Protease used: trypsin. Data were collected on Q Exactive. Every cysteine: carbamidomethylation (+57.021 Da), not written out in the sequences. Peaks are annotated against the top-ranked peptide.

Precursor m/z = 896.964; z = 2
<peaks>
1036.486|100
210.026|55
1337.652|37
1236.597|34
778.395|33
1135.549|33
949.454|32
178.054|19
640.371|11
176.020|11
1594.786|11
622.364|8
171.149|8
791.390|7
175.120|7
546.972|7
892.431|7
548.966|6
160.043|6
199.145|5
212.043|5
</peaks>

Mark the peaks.
175.120 -> y1 +R | 778.395 -> y6 | 892.431 -> y7 +N | 949.454 -> y8 +G | 1036.486 -> y9 +S | 1135.549 -> y10 +V | 1236.597 -> y11 +T | 1337.652 -> y12 +T | 1594.786 -> y15 +GSL | 199.145 -> b2 +VV | 640.371 -> b7-H2O | 171.149 -> a2

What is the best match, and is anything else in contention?
VVGSLTTVSGNPNQTYR
Confidence: confident, 99%